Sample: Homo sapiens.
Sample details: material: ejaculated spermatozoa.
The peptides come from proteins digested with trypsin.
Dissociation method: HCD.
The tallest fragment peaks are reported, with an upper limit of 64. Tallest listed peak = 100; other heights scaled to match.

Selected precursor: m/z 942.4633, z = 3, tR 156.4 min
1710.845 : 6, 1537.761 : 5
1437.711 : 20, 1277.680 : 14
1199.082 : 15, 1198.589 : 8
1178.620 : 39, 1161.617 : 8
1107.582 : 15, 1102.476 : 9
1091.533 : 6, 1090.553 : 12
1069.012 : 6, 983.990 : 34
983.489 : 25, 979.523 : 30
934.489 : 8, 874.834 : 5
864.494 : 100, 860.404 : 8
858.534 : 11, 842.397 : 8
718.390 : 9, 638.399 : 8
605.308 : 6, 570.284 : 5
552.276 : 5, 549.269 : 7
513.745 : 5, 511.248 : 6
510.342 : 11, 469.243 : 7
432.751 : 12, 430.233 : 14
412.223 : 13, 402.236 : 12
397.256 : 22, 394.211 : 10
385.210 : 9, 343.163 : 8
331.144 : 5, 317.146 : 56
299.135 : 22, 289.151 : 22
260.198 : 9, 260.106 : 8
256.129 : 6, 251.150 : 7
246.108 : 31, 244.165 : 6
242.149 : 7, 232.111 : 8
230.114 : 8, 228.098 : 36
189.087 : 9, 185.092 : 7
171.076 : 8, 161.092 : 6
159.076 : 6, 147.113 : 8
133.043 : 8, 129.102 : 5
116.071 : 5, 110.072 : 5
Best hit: STGALGTTGNPSASSVC[Carbamidomethyl]VAQDPEQLHLK, almost certain, 99%
PTMs: carbamidomethylation on C17; Calculated monoisotopic mass: 2824.3661 Da; Precursor neutral mass: 2824.368 Da; Residues the ladder does not order: S1-T2, G6-T8, G9-N10, P11-A13, S14-V16, P22-E23
Ions assigned: 110.072 (imm H), 129.102 (y1-H2O), 133.043 (imm C(cam)), 147.113 (y1), 159.076 (TG internal), 161.092 (a2), 171.076 (b2-H2O), 185.092 (PS internal), 189.087 (b2), 228.098 (b3-H2O), 230.114 (TGA internal), 232.111 (VC[Carbamidomethyl]-CO internal), 242.149 (QL internal), 246.108 (b3), 251.150 (LH internal), 256.129 (PSA internal), 260.106 (VC[Carbamidomethyl] internal), 260.198 (y2), 289.151 (a4), 299.135 (b4-H2O), 317.146 (b4), 331.144 (C[Carbamidomethyl]VA internal), 343.163 (PSAS internal), 397.256 (y3), 402.236 (a5), 412.223 (b5-H2O), 430.233 (b5), 432.751 (y7^2+), 469.243 (b6-H2O), 510.342 (y4), 570.284 (b7-H2O), 605.308 (PEQLH internal), 638.399 (y5), 718.390 (PEQLHL internal), 842.397 (b10-H2O), 860.404 (b10), 864.494 (y7), 979.523 (y8), 983.489 (y18^2+), 983.990 (y18^2+ 13C), 1069.012 (y20^2+), 1090.553 (y9-NH3), 1107.582 (y9), 1178.620 (y10), 1198.589 (y23^2+), 1199.082 (y23^2+ 13C), 1277.680 (y11), 1437.711 (y12), 1710.845 (y15)